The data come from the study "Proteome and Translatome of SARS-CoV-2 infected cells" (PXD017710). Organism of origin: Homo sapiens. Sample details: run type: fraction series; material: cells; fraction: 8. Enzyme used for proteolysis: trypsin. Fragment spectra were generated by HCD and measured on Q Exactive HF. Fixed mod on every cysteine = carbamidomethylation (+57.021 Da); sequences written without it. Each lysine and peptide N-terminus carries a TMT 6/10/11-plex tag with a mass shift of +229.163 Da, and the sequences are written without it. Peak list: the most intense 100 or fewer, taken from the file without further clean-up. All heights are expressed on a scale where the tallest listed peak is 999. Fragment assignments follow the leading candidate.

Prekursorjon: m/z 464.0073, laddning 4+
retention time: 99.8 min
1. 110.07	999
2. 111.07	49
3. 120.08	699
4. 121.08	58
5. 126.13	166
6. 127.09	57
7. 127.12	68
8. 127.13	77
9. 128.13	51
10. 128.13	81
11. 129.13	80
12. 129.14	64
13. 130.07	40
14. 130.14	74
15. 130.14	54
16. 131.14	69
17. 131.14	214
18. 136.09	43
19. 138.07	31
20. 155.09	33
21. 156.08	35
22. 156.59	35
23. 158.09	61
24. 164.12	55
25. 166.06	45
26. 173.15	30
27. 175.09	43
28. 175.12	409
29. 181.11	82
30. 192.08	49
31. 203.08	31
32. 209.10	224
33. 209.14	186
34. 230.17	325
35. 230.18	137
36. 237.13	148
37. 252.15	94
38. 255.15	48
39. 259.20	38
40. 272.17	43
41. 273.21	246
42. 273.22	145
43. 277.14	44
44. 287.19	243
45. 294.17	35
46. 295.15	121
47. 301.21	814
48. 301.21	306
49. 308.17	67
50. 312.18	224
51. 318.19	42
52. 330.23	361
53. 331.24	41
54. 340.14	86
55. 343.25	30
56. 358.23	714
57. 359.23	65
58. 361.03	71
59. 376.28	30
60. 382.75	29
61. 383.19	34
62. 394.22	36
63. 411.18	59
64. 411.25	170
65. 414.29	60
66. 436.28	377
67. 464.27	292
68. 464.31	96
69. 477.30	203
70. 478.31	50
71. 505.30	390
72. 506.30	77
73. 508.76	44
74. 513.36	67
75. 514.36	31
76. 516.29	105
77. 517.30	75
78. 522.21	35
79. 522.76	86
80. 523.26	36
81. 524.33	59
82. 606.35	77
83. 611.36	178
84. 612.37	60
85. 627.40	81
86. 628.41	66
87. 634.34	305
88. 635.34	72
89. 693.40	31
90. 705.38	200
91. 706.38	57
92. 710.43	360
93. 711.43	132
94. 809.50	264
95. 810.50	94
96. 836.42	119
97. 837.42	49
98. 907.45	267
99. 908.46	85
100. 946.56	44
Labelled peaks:
175.12 y1+ +R
312.18 y2+ +H
156.59 y2++
411.25 y3+ +V
524.33 y4+ +L
611.36 y5+ +S
710.43 y6+ +V
809.50 y7+ +V
946.56 y8+ +H
287.19 b1+ +G
358.23 b2+ +A
505.30 b3+ +F
634.34 b4+ +E
705.38 b5+ +A
836.42 b6+ +M
907.45 b7+ +A
522.76 b8++ +H
158.09 y1-NH3+
294.17 y2-H2O+
295.15 y2-NH3+
394.22 y3-NH3+
693.40 y6-NH3+
259.20 a1+
330.23 a2+
477.30 a3+
606.35 a4+
175.09 internal AM-CO
181.11 internal AH-CO
203.08 internal AM
209.10 internal AH
209.14 internal HV-CO
237.13 internal HV
308.17 internal AHV
340.14 internal MAH
411.18 internal AMAH
110.07 imm. H
120.08 imm. F
230.17 whole tag
126.13 reporter ion
127.12 reporter ion
127.13 reporter ion
128.13 reporter ion
128.13 reporter ion
129.13 reporter ion
129.14 reporter ion
130.14 reporter ion
130.14 reporter ion
131.14 reporter ion
131.14 reporter ion
111.07 imm. H isotope
121.08 imm. F isotope
331.24 a2+ isotope
359.23 b2+ isotope
478.31 a3+ isotope
506.30 b3+ isotope
523.26 b8++ isotope
612.37 y5+ isotope
635.34 b4+ isotope
706.38 b5+ isotope
711.43 y6+ isotope
810.50 y7+ isotope
837.42 b6+ isotope
908.46 b7+ isotope
Proposed sequence: GAFEAMAHVVSLVHR
Certainty: very strong
Molecular formula: C80[13C]4H134N23[15N]O21S
Error: +1.1 ppm
Bonds covered: 14 of 14
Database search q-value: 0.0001
Protein: Dedicator of cytokinesis protein 6 (DOCK6, Q96HP0)
Location: 803-817
Organism: Homo sapiens
Neutral mass: 1852.000 Da
Order not fixed by the main ion series: none